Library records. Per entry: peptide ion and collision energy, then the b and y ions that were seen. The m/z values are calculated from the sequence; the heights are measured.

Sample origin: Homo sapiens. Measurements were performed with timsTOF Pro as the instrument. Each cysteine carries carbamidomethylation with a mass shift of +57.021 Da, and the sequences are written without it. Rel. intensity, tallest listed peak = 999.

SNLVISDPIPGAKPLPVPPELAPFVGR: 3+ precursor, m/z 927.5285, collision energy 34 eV
315.166	709	b3
414.235	999	b4
527.319	427	b5
541.803	519	y10^2
614.351	183	b6
639.864	389	y12^2
729.378	362	b7
751.932	397	b15^2
808.980	473	y15^2
826.430	114	b8
849.993	370	b17^2
888.494	76	y8
898.519	160	b18^2
921.535	210	y18^2
939.515	420	b9
978.077	572	y19^2
1026.604	362	y20^2
1082.599	255	y10
1084.117	286	y21^2
1127.633	355	y22^2
1184.175	225	y23^2
1233.710	423	y24^2

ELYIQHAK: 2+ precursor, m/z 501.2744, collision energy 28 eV
243.134	709	b2
355.209	804	y3
406.197	393	b3
483.267	817	y4
596.352	999	y5
759.415	744	y6
784.399	255	b6
855.436	124	b7
872.499	156	y7

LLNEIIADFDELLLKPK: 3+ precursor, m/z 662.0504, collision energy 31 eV
244.166	805	y2
372.261	745	y3
470.261	410	b4
485.345	723	y4
583.345	753	b5
598.429	999	y5
609.342	544	y10^2
696.429	708	b6
701.403	731	y12^2
711.513	477	y6
767.466	350	b7
840.555	171	y7
879.488	209	y15^2
882.493	462	b8
955.582	320	y8
1273.631	373	b11

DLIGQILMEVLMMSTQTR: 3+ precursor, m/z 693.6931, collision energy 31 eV
229.118	579	b2
276.167	267	y2
342.202	408	b3
362.176	508	y6^2
399.224	442	b4
404.225	83	y3
484.239	596	y8^2
505.273	521	y4
527.282	259	b5
533.773	579	y9^2
592.305	635	y5
640.366	324	b6
720.356	289	y12^2
723.345	999	y6
753.451	495	b7
854.386	438	y7
869.438	215	y15^2
884.491	320	b8
967.470	215	y8
1013.534	425	b9
1066.538	364	y9
1112.602	320	b10
1195.581	153	y10
1225.686	350	b11
1326.621	280	y11

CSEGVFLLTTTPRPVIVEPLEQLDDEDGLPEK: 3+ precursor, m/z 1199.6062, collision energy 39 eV
276.155	471	y2
373.208	666	y3
377.113	293	b3
434.134	425	b4
533.202	241	b5
658.341	408	y6
680.271	327	b6
787.383	390	y7
793.355	609	b7
799.383	413	y14^2
863.905	442	y15^2
886.474	235	b16^2
902.410	649	y8
906.439	999	b8
913.439	678	y16^2
936.008	385	b17^2
1000.530	488	b18^2
1007.487	281	b9
1017.437	597	y9
1068.041	304	y19^2
1105.598	299	b20^2
1108.534	442	b10
1130.521	373	y10
1170.119	614	b21^2
1194.618	459	y21^2
1209.582	304	b11
1234.149	190	b22^2
1245.142	655	y22^2
1290.691	247	b23^2
1295.666	568	y23^2
1346.190	557	y24^2
1387.622	126	y12
1402.732	482	y25^2
1532.808	344	y27^2
1597.759	310	y14
1610.853	121	y29^2
1612.805	339	b29^2

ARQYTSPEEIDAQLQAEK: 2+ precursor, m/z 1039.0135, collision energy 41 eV
347.193	570	y3
475.251	578	y4
588.335	908	y5
716.394	355	y6
787.431	74	y7
933.442	999	b8